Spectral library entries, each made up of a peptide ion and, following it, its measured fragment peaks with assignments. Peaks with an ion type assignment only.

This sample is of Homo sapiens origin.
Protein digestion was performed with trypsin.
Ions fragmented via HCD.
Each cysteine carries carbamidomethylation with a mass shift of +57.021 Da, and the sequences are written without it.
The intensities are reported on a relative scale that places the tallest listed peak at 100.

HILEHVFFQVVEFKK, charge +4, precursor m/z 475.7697
110.072 34 immonium H
120.081 76 immonium F
129.103 75 y(1)-H2O
130.086 6 y(1)-NH3
147.113 14 y(1)
201.124 6 int(VE-CO)
223.156 20 a(2)
229.119 13 int(VE)
251.151 22 b(2)
257.197 6 y(2)-H2O
267.152 17 int(FF-CO)
275.209 22 y(2)
276.135 10 int(FQ)
276.171 32 int(FK)
295.145 10 int(FF)
315.673 44 b(5)²⁺
325.698 6 y(5)²⁺
365.207 79 b(6)²⁺
376.189 3 int(VEF)
380.195 3 int(LEH)
405.216 8 int(EFK)
422.277 40 y(3)
423.205 8 int(FFQ)
438.741 100 b(7)²⁺
479.259 3 int(LEHV)
493.275 18 b(4)
512.276 71 b(8)²⁺
533.311 32 y(4)-H2O
551.322 73 y(4)
576.306 97 b(9)²⁺
617.330 6 b(10)-NH3²⁺
625.841 13 b(10)²⁺
630.338 41 b(5)
650.389 65 y(5)
701.407 5 a(6)
729.407 34 b(6)
749.458 15 y(6)
860.499 3 y(7)-NH3
876.478 14 b(7)
1023.549 14 b(8)
1151.608 3 b(9)
Certainty: 0.99

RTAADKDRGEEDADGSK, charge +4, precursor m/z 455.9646
129.102 100 y(1)-H2O
130.086 38 y(1)-NH3
147.113 43 y(1)
159.077 8 int(AD-CO)
187.071 9 int(AD)
216.134 9 y(2)-H2O
234.145 23 y(2)
244.092 4 int(ADG)
258.156 8 b(2)
273.156 9 y(3)-H2O
291.167 59 y(3)
301.199 10 a(3)
329.194 55 b(3)
367.520 11 b(10)³⁺
372.235 17 a(4)
389.168 4 y(4)-NH3
400.230 37 b(4)
406.193 39 y(4)
410.534 11 b(11)³⁺
436.200 5 y(12)³⁺
448.876 38 b(12)³⁺
451.461 12 p-H2O⁴⁺
451.713 10 p-NH3⁴⁺
457.744 5 b(8)²⁺
459.221 4 y(5)-H2O
472.556 5 b(13)³⁺
477.230 22 y(5)
510.898 7 b(14)³⁺
511.232 12 b(14)³⁺ iso1
515.257 53 b(5)
532.238 7 y(10)²⁺
542.269 5 b(10)-NH3²⁺
550.776 24 b(10)²⁺
580.745 8 y(11)-H2O²⁺
589.750 27 y(11)²⁺
592.258 13 y(6)
615.297 19 b(11)²⁺
653.798 14 y(12)²⁺
663.805 15 b(12)-H2O²⁺
664.303 19 b(12)-NH3²⁺
672.811 92 b(12)²⁺
699.328 5 b(13)-H2O²⁺
703.293 4 y(7)-H2O
708.328 13 b(13)²⁺
711.311 12 y(13)²⁺
765.843 9 b(14)²⁺
794.354 15 b(15)²⁺
Certainty: 0.99